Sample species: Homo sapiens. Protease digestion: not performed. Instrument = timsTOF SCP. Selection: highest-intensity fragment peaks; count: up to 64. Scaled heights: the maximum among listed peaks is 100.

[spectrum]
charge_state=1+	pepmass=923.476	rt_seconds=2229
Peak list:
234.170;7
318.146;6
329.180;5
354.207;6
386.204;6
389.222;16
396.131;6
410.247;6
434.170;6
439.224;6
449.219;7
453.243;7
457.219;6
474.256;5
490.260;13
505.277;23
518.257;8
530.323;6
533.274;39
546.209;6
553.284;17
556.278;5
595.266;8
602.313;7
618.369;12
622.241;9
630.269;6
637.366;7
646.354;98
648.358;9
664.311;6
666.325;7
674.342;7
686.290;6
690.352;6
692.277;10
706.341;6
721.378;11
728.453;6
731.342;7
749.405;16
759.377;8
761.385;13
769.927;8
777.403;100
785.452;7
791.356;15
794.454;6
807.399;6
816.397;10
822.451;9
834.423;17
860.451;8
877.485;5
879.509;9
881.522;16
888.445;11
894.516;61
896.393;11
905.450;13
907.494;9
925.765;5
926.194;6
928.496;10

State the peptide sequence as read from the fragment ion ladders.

The precursor at m/z 923.476, charge 1+, has a neutral mass of 922.469 Da.

In the b series, reading runs from the N-terminus and begins at a proton (1.007):
b(n) 329.180: +328.173 = an unassigned stretch
b(n) 386.204: +57.024 = G
b(n) 533.274: +147.070 = F
b(n) 646.354: +113.080 = L/I
b(n) 777.403: +131.049 = M
b(n) 834.423: +57.020 = G
Final b -> MH+ less water: 71.04 = A

Partial sequence: [328.173]GFLMGA. L stands for leucine or isoleucine, which have the same mass.

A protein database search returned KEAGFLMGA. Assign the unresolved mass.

328.173: KEA, 328.175 by calculation
Total: 922.458 Da calculated, 922.469 Da from the precursor.

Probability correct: 0.99
Assigned peaks:
b7 777.403
b6 646.354
b5 533.274
a5 505.277
b8 834.423
a7 749.405
internal AGFL 389.222
precursor-H2O 905.450
a6 618.369
b8-H2O 816.397
b7-H2O 759.377
y7 666.325
internal GFLM 449.219
b4 386.204
b3 329.180